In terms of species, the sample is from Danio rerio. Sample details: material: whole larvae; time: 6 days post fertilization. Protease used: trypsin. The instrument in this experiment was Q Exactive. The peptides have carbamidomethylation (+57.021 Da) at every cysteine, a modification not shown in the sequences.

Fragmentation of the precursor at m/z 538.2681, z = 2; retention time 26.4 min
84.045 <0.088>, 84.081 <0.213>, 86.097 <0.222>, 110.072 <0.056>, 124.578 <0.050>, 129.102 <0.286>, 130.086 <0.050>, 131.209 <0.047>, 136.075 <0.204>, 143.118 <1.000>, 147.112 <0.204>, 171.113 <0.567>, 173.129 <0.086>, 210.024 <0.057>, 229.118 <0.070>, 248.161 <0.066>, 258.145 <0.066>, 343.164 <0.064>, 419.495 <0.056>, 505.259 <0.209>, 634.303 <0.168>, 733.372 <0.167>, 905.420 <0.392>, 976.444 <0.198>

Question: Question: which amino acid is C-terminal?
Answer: Lysine, written K.

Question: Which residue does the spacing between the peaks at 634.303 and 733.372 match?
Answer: The peaks are 99.069 apart, matching valine (V) with residue mass 99.068.

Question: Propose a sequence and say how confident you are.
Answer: VAGDVETQEK
Chance of being right: 99%

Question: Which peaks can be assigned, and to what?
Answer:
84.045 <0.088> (imm E-H2O), 84.081 <0.213> (imm K-NH3), 86.097 <0.222> (unknown), 110.072 <0.056> (unknown), 124.578 <0.050> (unknown), 129.102 <0.286> (y1-H2O), 130.086 <0.050> (y1-NH3), 131.209 <0.047> (unknown), 136.075 <0.204> (unknown), 143.118 <1.000> (a2), 147.112 <0.204> (y1), 171.113 <0.567> (b2), 173.129 <0.086> (unknown), 210.024 <0.057> (unknown), 229.118 <0.070> (internal VE), 248.161 <0.066> (unknown), 258.145 <0.066> (y2-H2O), 343.164 <0.064> (b4), 419.495 <0.056> (unknown), 505.259 <0.209> (y4), 634.303 <0.168> (y5), 733.372 <0.167> (y6), 905.420 <0.392> (y8), 976.444 <0.198> (unknown)

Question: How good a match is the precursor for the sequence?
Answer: Computed m/z 538.2669, giving +2.2 ppm error.

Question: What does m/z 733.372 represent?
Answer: Ion y6 is the peak at m/z 733.372: the last 6 residues (VETQEK), charge 1+.